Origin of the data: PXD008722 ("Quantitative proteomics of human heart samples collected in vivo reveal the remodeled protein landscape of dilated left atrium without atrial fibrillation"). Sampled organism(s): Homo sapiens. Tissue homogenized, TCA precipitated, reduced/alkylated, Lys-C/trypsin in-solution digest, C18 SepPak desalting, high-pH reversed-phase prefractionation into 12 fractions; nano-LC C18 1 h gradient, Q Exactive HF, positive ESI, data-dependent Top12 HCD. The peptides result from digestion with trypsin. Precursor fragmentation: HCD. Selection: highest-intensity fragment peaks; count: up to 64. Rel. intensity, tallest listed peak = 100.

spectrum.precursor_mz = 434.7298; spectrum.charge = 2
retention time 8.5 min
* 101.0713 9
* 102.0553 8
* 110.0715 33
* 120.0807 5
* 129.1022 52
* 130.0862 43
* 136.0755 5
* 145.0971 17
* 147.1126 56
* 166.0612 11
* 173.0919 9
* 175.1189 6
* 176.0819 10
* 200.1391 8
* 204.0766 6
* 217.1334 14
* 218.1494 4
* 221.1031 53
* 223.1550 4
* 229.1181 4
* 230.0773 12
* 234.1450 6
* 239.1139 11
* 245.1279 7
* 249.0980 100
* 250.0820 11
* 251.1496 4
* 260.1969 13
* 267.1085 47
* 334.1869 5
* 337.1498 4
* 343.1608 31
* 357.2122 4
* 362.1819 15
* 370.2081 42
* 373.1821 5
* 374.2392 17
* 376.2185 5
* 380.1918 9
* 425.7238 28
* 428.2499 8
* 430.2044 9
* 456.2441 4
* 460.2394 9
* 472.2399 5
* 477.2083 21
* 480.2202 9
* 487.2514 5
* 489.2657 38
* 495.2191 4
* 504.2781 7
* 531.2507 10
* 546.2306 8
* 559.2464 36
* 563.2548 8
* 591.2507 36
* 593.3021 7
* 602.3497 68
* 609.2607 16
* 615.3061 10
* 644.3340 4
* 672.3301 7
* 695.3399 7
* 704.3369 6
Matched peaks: 147.1126 is y1 +K | 260.1969 is y2 +I | 374.2392 is y3 +N | 489.2657 is y4 +D | 602.3497 is y5 +I | 370.2081 is y6^2 +H | 267.1085 is b2 +EH | 380.1918 is b3 +I | 495.2191 is b4 +D | 609.2607 is b5 +N | 129.1022 is y1-H2O | 130.0862 is y1-NH3 | 357.2122 is y3-NH3 | 472.2399 is y4-NH3 | 249.0980 is b2-H2O | 362.1819 is b3-H2O | 477.2083 is b4-H2O | 591.2507 is b5-H2O | 704.3369 is b6-H2O | 102.0553 is a1 | 239.1139 is a2 | 425.7238 is precursor-H2O^2 | 223.1550 is int HI-CO | 229.1181 is int ID | 230.0773 is int DN | 251.1496 is int HI | 343.1608 is int IDN | 456.2441 is int IDNI | 480.2202 is int HIDN | 110.0715 is H immonium
Sequence: EHIDNIK
Certainty: 99%
Calculated mass: 867.4450 Da | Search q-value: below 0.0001 | Protein: Caveolae-associated protein 4 (CAVIN4, Q5BKX8) | Protein's organism: Homo sapiens